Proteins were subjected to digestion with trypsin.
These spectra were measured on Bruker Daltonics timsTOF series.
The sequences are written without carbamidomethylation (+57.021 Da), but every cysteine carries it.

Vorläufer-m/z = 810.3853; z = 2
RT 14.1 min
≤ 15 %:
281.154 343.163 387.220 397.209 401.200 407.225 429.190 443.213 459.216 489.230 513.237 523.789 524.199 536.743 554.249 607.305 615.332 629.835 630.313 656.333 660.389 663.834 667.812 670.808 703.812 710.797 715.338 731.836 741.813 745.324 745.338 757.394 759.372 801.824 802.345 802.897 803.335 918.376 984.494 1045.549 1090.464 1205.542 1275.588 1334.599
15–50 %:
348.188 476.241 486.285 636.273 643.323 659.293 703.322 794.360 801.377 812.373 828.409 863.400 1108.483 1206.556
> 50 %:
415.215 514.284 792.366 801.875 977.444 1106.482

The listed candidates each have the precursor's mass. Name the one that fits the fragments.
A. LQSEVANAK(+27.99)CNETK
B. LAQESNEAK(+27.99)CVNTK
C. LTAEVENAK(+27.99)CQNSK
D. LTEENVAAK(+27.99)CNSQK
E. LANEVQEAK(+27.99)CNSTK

LTAEVENAK(+27.99)CQNSK, labeled C.

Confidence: probable, 90%
Identified fragments: y3 = 348.188 | a4 = 387.220 | b4-H2O = 397.209 | internal TAEV = 401.200 | b4 = 415.215 | y4-NH3 = 459.216 | y4 = 476.241 | y8(2+) = 489.230 | b5 = 514.284 | a6 = 615.332 | y5 = 636.273 | b6 = 643.323 | y11-NH3(2+) = 659.293 | y11(2+) = 667.812 | y12(2+) = 703.322 | y13-NH3(2+) = 745.338 | y6 = 792.366 | parent-H2O(2+) = 801.377 | parent-NH3(2+) = 801.875 | b8 = 828.409 | y7 = 863.400 | y8 = 977.444 | b9 = 984.494 | y9 = 1106.482 | y10 = 1205.542 | y11 = 1334.599